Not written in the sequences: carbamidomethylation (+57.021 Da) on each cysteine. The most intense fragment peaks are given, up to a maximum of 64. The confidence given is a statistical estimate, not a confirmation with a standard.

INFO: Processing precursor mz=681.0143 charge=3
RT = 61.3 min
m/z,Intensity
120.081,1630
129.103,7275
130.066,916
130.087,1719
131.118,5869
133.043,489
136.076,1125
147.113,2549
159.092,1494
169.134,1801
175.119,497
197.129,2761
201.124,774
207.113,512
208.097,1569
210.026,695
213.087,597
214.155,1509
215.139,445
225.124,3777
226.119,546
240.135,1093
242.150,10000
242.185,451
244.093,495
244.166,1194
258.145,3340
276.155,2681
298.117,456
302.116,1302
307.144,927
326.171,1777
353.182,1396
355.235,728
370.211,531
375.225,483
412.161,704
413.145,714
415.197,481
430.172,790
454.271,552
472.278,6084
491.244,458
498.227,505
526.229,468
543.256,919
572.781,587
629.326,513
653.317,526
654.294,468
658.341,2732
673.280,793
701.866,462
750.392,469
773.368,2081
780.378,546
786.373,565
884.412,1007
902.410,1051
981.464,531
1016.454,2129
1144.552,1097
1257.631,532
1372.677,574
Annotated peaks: 147.113: y1 +K | 276.155: y2 +E | 375.225: y3 +V | 472.278: y4 +P | 658.341: y6 +GE | 773.368: y7 +N[Deamidated] | 902.410: y8 +E | 1016.454: y9 +N | 1144.552: y10 +K | 572.781: y10++ | 1257.631: y11 +I | 629.326: y11++ | 242.150: b2 +IQ | 355.235: b3 +L | 129.103: y1-H2O | 130.087: y1-NH3 | 258.145: y2-H2O | 454.271: y4-H2O | 225.124: b2-NH3 | 214.155: a2 | 169.134: int(PV-CO) | 197.129: int(PV) | 242.185: int(IK) | 244.093: int(NE) | 302.116: int(WD) | 326.171: int(EPV) | 370.211: int(QLQ) | 415.197: int(WDI) | 430.172: int(QWD) | 543.256: int(LQWD) | 159.092: imm. W
Hits:
1) IQLQWDIKNEN[Deamidated]GEPVEK	0.99
Modified residues: deamidation on N11
Chemical formula: C90H141N23O31
Calculated mass: 2040.0164 Da
Error: +2.3 ppm
Intensity explained: 69%
Bonds covered: 12 of 16
Organism: Treponema denticola

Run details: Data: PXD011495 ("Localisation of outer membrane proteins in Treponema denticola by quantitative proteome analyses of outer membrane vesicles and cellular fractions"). Sampled organism(s): Treponema denticola ATCC 35405. Conditions of this sample: strain: ATCC 35405. Digestion enzyme: trypsin. The instrument was Q Exactive, and the fragmentation method was HCD.